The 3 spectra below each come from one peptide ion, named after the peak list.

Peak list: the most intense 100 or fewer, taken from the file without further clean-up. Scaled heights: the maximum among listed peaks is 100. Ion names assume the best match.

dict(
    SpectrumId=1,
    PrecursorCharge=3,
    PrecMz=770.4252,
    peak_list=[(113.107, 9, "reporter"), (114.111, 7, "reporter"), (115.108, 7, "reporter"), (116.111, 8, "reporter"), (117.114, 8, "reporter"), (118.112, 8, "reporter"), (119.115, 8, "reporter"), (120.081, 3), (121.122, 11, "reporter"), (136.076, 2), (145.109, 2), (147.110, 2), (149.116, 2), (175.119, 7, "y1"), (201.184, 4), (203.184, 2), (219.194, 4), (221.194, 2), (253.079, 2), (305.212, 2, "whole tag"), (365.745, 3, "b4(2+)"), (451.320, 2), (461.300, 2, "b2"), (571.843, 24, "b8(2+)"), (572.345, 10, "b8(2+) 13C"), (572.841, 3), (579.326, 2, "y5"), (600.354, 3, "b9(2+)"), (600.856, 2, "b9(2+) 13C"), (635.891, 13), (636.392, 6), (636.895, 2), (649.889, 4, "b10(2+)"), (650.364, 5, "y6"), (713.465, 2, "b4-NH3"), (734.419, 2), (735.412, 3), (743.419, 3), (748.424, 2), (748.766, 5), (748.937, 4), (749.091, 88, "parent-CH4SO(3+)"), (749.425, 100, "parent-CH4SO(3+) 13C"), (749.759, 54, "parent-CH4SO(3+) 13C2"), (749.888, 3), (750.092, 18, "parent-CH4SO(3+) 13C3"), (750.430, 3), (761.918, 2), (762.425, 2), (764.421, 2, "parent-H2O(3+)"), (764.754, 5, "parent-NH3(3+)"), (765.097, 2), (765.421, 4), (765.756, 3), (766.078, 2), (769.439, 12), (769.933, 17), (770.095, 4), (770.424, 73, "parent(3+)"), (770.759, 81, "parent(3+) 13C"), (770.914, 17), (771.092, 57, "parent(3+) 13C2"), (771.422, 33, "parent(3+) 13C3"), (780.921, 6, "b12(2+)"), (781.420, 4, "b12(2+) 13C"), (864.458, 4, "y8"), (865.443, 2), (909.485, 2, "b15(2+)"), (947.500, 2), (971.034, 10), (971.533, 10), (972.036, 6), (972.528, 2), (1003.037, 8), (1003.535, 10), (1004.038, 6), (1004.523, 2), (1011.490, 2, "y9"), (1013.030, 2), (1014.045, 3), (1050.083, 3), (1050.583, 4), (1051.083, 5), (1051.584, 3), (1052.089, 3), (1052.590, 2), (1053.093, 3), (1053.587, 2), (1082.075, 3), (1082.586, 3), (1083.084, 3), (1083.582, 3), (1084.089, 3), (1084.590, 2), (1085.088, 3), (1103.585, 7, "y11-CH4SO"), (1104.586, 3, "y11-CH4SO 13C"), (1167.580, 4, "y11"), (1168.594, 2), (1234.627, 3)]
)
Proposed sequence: (+304.21)-GVIRPTVDGVM(+15.99)DVASFVAR
Conf.: almost certain, 99%
Mods: an iTRAQ 8-plex tag on the N-terminus and oxidation on M11
Formula: C94[13C]7H169N28[15N]O30S
Error: +0.9 ppm
Backbone bonds with an ion: 11 of 18

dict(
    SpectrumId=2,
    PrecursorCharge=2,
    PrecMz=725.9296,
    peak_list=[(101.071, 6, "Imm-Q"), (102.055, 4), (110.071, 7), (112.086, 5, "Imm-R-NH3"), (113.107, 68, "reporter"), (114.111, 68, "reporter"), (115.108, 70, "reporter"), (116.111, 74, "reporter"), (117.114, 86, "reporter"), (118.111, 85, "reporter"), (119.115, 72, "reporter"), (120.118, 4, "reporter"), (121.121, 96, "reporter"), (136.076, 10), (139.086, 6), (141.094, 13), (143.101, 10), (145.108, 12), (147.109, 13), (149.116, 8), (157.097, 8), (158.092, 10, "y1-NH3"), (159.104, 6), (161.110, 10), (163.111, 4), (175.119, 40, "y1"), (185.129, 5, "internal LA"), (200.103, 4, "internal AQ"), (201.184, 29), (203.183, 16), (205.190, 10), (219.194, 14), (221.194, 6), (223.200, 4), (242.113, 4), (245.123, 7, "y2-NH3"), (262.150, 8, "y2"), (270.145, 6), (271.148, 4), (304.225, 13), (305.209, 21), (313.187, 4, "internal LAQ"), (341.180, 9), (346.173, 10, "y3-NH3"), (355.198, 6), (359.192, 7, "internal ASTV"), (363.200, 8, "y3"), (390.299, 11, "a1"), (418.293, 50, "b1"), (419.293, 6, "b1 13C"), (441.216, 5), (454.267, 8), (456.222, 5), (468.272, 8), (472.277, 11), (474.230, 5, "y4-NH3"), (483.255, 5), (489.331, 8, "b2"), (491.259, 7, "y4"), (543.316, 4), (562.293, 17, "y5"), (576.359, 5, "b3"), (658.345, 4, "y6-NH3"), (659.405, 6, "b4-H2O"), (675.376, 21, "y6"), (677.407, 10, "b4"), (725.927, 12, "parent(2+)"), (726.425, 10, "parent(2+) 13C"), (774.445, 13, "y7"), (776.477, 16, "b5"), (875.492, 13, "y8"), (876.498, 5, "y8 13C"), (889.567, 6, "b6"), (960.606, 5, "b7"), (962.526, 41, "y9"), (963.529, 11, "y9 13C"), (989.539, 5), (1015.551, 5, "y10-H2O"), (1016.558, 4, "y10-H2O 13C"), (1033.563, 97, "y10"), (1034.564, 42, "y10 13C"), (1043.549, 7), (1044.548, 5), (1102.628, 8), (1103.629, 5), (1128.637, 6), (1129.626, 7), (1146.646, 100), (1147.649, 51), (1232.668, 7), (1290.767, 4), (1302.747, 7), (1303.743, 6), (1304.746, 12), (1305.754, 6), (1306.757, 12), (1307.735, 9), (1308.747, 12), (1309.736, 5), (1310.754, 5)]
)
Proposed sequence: (+304.21)-IASTVLAQTSR
Conf.: almost certain, 99%
Mods: an iTRAQ 8-plex tag on the N-terminus
Formula: C55[13C]7H111N18[15N]O20
Error: -0.8 ppm
Backbone bonds with an ion: 10 of 10

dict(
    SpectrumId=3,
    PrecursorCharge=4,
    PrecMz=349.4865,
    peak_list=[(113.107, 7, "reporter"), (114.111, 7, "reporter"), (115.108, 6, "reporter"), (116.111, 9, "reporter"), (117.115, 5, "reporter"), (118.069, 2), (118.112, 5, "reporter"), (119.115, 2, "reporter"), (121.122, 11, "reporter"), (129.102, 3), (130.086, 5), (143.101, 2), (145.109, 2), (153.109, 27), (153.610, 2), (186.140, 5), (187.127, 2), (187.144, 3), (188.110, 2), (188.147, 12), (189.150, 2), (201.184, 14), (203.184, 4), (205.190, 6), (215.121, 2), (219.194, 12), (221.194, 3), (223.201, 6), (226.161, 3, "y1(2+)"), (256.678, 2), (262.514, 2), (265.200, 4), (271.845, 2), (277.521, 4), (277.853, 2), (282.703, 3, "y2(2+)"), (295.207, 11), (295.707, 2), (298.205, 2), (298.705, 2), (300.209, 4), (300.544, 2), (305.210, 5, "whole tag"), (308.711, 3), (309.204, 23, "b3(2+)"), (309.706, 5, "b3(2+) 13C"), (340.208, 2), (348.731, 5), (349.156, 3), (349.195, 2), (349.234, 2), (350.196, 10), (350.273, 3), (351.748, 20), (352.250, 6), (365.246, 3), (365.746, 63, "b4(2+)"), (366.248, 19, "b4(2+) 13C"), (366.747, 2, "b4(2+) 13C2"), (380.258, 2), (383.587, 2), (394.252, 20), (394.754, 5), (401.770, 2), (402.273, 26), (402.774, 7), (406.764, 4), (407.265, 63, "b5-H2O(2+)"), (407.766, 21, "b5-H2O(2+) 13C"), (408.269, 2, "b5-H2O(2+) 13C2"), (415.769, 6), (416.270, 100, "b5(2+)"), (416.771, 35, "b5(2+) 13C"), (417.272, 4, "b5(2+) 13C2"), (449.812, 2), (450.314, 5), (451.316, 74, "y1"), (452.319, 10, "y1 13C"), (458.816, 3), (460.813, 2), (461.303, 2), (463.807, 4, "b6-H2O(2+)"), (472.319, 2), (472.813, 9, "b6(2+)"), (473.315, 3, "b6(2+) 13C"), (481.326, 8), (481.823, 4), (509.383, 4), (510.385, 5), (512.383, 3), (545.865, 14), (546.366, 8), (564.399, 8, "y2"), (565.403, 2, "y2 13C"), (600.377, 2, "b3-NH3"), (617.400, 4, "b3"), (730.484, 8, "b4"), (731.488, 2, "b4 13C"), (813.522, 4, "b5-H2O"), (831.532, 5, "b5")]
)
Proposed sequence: (+304.21)-RGVLTLK(+304.21)
Conf.: almost certain, 98%
Mods: an iTRAQ 8-plex tag on the N-terminus and an iTRAQ 8-plex tag on K7
Formula: C49[13C]14H115N17[15N]2O15
Error: -4.4 ppm
Backbone bonds with an ion: 4 of 6

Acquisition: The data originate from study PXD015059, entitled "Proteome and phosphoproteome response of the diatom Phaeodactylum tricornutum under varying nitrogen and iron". Source species: Phaeodactylum tricornutum. Protein digestion was performed with trypsin. The mass spectrometer used for acquisition was LTQ Orbitrap Velos.